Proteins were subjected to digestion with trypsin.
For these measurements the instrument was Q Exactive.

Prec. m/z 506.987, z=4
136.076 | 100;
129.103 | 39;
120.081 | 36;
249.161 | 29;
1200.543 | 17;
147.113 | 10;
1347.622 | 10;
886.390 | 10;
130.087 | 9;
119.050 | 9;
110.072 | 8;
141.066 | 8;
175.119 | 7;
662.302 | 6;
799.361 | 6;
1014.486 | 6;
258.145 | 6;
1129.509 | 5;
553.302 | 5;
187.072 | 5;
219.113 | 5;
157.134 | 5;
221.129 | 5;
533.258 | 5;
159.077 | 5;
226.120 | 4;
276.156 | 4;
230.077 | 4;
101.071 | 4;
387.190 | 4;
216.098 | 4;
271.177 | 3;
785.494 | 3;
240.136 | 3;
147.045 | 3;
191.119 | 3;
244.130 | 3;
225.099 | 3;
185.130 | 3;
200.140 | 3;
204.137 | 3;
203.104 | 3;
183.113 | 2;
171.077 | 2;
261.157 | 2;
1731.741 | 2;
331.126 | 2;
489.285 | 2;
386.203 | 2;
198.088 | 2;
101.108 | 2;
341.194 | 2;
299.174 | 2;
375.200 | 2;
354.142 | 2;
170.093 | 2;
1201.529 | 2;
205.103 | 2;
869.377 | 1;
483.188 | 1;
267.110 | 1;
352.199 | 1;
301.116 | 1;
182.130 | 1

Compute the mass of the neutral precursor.
It is 2023.919 Da, since (m/z − 1.00728) × 4 gives that value.

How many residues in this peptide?
Its length is 17 residues.

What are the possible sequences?
YLADNTFADKSHEEQEK, probability 99%

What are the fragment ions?
Q immonium 101.07 | K immonium 101.11 | H immonium 110.07 | F immonium 120.08 | y_1-H2O 129.10 | y_1-NH3 130.09 | Y immonium 136.08 | y_1 147.11 | internal LA-CO 157.13 | internal AD-CO 159.08 | internal LA 185.13 | internal AD 187.07 | internal FA-CO 191.12 | internal NT-H2O 198.09 | internal NT 216.10 | internal FA 219.11 | internal SH 225.10 | internal DN 230.08 | internal DK 244.13 | a_2 249.16 | y_2-H2O 258.15 | internal HE 267.11 | y_2 276.16 | internal ADN 301.12 | internal DNT 331.13 | internal SHE 354.14 | y_3-H2O 386.20 | y_3-NH3 387.19 | internal SHEE 483.19 | y_4 533.26 | y_5 662.30 | y_6 799.36 | y_7 886.39 | y_8 1014.49 | y_9 1129.51 | y_10 1200.54 | y_11 1347.62

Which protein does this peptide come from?
F420-0--gamma-glutamyl ligase (FUT82_04200, A0A0B7GWU1, Treponema phagedenis), residues 320 to 336.

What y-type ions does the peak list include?
y1, y2, y4, y5, y6, y7, y8, y9, y10 and y11.